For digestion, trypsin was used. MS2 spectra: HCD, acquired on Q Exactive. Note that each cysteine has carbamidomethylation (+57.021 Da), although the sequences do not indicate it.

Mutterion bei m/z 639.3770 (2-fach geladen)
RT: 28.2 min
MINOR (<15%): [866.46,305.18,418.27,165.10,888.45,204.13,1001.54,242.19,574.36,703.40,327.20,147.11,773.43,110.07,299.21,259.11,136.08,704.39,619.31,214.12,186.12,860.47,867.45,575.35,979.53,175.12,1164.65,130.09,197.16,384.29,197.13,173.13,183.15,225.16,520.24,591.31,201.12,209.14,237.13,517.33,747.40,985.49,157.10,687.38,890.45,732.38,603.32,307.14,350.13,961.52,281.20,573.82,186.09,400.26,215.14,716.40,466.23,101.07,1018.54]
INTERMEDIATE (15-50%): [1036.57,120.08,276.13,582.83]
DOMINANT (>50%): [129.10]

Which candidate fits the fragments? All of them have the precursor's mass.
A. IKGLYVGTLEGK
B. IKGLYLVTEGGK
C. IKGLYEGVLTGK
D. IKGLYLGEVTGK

Candidate C: IKGLYEGVLTGK. Matched b and y ions per candidate: 11 for A, 11 for B, 15 for C and 12 for D.

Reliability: firm, 99%
Annotation:
- y1-18, 129.10
- y1-17, 130.09
- Y immonium, 136.08
- y1, 147.11
- y2-18, 186.12
- y2, 204.13
- b2-17, 225.16
- b2, 242.19
- b3-18, 281.20
- b3, 299.21
- y3, 305.18
- internal YEG, 350.13
- y4-18, 400.26
- y4, 418.27
- y5, 517.33
- y6, 574.36
- b5, 575.35
- y11^2, 582.83
- y7, 703.40
- b6, 704.39
- y8, 866.46
- y10, 1036.57
- y11, 1164.65